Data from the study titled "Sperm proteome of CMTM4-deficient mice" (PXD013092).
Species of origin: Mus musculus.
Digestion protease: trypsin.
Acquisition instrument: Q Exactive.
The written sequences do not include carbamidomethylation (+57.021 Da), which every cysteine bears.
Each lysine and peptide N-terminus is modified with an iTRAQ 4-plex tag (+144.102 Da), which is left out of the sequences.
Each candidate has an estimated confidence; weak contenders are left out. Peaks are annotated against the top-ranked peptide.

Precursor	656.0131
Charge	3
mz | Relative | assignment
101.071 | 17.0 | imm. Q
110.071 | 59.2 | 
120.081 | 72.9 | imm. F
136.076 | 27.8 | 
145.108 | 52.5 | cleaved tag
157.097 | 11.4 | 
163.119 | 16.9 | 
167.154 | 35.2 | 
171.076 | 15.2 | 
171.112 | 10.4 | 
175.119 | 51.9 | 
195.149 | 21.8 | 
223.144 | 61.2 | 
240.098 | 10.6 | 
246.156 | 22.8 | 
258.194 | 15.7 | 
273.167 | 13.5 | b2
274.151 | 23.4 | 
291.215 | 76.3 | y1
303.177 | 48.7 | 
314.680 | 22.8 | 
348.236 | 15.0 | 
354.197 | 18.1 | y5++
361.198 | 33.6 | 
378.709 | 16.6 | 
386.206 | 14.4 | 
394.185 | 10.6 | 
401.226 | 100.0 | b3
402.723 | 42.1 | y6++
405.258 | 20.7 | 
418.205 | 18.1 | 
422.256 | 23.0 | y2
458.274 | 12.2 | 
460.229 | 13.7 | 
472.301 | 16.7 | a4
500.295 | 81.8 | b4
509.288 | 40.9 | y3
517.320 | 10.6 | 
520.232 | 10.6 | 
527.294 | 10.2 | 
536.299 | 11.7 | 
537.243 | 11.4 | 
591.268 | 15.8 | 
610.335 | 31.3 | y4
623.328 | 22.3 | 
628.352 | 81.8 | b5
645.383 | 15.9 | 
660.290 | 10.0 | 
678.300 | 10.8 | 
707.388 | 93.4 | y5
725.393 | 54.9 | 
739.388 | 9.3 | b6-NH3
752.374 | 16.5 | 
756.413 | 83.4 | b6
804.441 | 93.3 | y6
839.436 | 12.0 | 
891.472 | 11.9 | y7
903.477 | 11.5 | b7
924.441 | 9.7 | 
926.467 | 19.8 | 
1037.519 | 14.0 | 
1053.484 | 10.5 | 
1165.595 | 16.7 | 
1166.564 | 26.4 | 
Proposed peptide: GAQVQQFATSPPTSMK, probability 99%
Mods: only the fixed ones
Error: -3.0 ppm
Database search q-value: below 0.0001
Species: Mus musculus
Neutral mass: 1965.017 Da
Residues the ladder does not order: G1-A2, A8-T9